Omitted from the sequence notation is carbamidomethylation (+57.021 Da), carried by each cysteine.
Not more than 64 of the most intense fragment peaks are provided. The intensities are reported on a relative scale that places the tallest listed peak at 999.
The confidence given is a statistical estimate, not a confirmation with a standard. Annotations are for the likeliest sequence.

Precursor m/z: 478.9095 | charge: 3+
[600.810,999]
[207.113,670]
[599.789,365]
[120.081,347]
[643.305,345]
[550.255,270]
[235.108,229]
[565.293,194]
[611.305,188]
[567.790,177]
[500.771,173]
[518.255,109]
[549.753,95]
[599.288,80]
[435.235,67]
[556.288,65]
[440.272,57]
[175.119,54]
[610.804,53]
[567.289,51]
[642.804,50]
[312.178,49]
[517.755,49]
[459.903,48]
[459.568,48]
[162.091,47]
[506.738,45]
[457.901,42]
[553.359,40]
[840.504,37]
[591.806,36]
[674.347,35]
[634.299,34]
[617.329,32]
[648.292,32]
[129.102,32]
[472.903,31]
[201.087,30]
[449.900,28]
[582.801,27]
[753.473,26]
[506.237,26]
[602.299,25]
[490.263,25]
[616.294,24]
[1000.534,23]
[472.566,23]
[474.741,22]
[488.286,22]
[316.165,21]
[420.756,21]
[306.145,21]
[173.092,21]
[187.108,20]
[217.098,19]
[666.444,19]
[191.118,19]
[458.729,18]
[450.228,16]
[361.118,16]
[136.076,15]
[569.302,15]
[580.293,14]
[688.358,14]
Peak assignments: 175.12 [y1+], 312.18 [y2+], 440.27 [y3+], 553.36 [y4+], 666.44 [y5+], 753.47 [y6+], 840.50 [y7+], 420.76 [y7++], 1000.53 [y8+], 500.77 [y8++], 565.29 [y9++], 600.81 [y10++], 674.35 [y11++], 449.90 [y11+++], 235.11 [b2+], 306.15 [b3+], 556.29 [y9-H2O++], 591.81 [y10-H2O++], 217.10 [b2-H2O+], 207.11 [a2+], 472.90 [precursor-H2O+++], 173.09 [int(AE-CO)], 201.09 [int(AE)], 361.12 [int(AEC)], 120.08 [immonium F]
Best hit: SFAECSSLIKHR (confident)
Molecular formula: C61H99N19O19S | Precursor error: -1.3 ppm | Share of listed intensity explained: 55% | Cleavages seen: 11 of 11 | Measured neutral mass: 1433.707 Da | Order not fixed by the main ion series: none

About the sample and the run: Experimental condition: run type: standard. Fragmentation type: HCD. Material: synthetic peptides.